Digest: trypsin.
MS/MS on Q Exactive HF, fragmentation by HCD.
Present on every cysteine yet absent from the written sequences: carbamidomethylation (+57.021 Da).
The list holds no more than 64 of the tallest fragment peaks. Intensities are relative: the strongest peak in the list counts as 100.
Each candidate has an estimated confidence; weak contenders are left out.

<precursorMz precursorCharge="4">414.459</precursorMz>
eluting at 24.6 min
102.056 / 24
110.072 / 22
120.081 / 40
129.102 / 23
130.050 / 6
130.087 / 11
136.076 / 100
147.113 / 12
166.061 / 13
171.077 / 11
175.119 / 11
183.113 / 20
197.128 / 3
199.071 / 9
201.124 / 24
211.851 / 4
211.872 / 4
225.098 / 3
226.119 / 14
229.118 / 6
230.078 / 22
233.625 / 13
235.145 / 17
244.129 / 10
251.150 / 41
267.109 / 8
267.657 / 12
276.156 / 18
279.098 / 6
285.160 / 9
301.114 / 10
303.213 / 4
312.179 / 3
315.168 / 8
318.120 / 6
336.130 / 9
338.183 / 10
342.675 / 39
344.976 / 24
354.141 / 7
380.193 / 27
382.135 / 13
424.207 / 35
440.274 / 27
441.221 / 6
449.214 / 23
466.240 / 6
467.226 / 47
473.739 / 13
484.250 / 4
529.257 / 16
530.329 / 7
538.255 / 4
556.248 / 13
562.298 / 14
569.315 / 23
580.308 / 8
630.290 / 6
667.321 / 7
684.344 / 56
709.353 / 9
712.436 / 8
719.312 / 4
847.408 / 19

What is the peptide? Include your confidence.
IHESIEVYN[Deamidated]EHRK [99%]

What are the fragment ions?
147.11 (y1); 303.21 (y2); 440.27 (y3); 569.32 (y4); 285.16 (y4++); 684.34 (y5); 342.68 (y5++); 847.41 (y6); 424.21 (y6++); 473.74 (y7++); 251.15 (b2); 380.19 (b3); 467.23 (b4); 580.31 (b5); 709.35 (b6); 129.10 (y1-H2O); 130.09 (y1-NH3); 276.16 (y4-H2O++); 667.32 (y5-NH3); 529.26 (y8-H2O++); 449.21 (b4-H2O); 562.30 (b5-H2O); 183.11 (internal-SI-H2O); 201.12 (internal-SI); 229.12 (internal-EV); 267.11 (internal-HE); 279.10 (internal-YN[Deamidated]); 336.13 (internal-HES-H2O); 354.14 (internal-HES); 382.14 (internal-N[Deamidated]EH); 102.06 (imm E); 110.07 (imm H); 136.08 (imm Y)

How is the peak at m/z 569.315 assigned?
For m/z 569.315, the assignment is y4: the last 4 residues (EHRK), charge 1+.